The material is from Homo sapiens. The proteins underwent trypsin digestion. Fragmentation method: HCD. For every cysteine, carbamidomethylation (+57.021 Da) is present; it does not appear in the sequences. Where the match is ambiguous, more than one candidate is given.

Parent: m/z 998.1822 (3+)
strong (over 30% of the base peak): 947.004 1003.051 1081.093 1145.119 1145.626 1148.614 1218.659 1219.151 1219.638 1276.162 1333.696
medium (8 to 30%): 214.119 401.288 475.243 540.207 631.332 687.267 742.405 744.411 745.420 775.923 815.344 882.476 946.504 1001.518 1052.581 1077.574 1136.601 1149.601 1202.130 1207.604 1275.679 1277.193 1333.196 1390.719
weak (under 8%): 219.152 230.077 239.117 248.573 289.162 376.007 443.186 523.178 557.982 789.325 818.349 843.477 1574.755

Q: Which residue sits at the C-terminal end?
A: Residue: arginine (R).

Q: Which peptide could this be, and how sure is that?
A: GGVNDNFQGVLQNVRFVFGTTPEDILR
Certainty: near certain, 99%

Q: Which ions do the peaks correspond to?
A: y19++ 1081.093, y20++ isotope 1145.626, y17++ 1003.051, y21++ isotope 1219.151, y20++ 1145.119, y21++ 1218.659, y16++ isotope 947.004, y22++ 1275.679, y13++ 775.923, b8-NH3+ 815.344, y18++ 1052.581, y6+ 742.405, y15++ 882.476, y16++ 946.504, y3+ 401.288, y9+ 1001.518, y20-NH3++ 1136.601, b7-NH3+ 687.267, y23++ 1333.196, b3+ 214.119, b6-NH3+ 540.207, b5+ 443.186, internal ND 230.077

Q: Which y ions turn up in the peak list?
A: y3, y6, y9, y13, y15, y16, y17, y18, y19, y20, y21, y22 and y23.

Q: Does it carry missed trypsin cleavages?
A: 1 altogether: after R15.

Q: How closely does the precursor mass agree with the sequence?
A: The deviation from the calculated m/z of 998.1807 is +1.5 ppm.